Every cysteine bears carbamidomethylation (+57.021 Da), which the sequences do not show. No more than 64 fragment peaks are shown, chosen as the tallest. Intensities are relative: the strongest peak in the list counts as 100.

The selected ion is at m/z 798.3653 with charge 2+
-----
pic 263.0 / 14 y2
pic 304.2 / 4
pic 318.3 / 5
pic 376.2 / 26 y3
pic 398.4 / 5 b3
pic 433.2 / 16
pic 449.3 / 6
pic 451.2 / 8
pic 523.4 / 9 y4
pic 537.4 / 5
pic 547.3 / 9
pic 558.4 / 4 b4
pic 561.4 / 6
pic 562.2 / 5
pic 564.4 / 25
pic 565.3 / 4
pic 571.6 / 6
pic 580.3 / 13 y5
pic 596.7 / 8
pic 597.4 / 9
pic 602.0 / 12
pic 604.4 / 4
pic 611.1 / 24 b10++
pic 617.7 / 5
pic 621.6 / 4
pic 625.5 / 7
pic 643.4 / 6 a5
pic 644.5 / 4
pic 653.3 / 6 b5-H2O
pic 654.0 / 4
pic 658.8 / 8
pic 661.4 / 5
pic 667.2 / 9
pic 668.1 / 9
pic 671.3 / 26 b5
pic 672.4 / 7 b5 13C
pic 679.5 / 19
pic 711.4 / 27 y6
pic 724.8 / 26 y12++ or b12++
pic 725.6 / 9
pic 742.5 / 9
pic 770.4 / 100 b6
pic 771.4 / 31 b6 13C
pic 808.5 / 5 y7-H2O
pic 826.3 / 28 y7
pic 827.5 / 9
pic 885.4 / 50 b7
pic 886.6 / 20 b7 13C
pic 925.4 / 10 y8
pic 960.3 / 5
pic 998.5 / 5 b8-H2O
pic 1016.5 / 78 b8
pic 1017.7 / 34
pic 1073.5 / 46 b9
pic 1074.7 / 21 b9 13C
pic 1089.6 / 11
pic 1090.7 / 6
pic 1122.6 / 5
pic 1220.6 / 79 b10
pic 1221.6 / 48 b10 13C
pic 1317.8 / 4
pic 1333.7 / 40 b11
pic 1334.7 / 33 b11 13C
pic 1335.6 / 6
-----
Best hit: FIHCLVDMGFLDE
Certainty: 0.99
Mods: only the fixed ones; Chemical formula: C72H106N16O21S2; Theoretical neutral mass: 1594.7160 Da; Share of listed intensity explained: 72%; Protein: Saccharopine dehydrogenase [NADP(+), L-glutamate-forming] (lys9, O59711); Position in protein: 253-265; Taxon: Schizosaccharomyces pombe; Measured neutral mass: 1594.716 Da; Order not fixed by the main ion series: F1-H3, D12-E13

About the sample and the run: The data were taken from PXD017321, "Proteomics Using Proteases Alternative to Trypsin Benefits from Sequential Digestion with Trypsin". The sample analysed here came from Schizosaccharomyces pombe OY26. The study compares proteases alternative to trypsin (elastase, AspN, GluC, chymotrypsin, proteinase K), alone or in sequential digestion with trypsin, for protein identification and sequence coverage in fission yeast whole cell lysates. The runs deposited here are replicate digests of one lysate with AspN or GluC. Experimental condition: strain: oy26; material: whole cell lysate; extract: in-gel digest with GluC. Cleaved with Glu-C. Instrument = LTQ Orbitrap Elite; fragmentation = CID. Expect fragment mass errors of up to 0.5 m/z.